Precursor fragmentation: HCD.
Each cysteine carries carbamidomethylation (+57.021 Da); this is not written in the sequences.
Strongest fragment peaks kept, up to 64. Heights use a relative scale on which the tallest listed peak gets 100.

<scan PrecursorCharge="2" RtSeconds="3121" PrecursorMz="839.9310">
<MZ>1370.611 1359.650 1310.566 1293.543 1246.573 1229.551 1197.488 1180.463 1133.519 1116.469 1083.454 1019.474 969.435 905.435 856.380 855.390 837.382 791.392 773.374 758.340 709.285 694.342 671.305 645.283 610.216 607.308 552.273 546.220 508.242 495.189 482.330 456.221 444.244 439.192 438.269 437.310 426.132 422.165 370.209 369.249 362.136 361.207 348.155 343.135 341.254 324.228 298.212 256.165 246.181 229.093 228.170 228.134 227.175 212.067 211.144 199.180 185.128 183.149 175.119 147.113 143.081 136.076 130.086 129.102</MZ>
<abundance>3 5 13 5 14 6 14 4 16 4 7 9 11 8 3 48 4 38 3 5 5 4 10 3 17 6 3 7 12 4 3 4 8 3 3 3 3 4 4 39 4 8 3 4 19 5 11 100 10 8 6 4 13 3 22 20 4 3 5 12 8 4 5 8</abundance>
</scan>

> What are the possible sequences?
AAIILNNNPSYM[Oxidation]DVK 99%

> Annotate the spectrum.
147.113 y1; 246.181 y2; 361.207 y3; 508.242 y4; 671.305 y5; 758.340 y6; 855.390 y7; 969.435 y8; 143.081 b2; 256.165 b3; 369.249 b4; 482.330 b5; 129.102 y1-H2O; 130.086 y1-NH3; 444.244 y4-CH4SO; 607.308 y5-CH4SO; 694.342 y6-CH4SO; 791.392 y7-CH4SO; 837.382 y7-H2O; 905.435 y8-CH4SO; 1019.474 y9-CH4SO; 1133.519 y10-CH4SO; 228.170 a3; 341.254 a4; 185.128 internal AI; 199.180 internal II-CO; 227.175 internal II; 228.134 internal LN; 229.093 internal NN; 298.212 internal AII; 343.135 internal NNN; 348.155 internal PSY; 362.136 internal M[Oxidation]DV; 426.132 internal YM[Oxidation]D; 456.221 internal LNNN; 495.189 internal PSYM[Oxidation]; 610.216 internal PSYM[Oxidation]D; 709.285 internal PSYM[Oxidation]DV; 136.076 imm. Y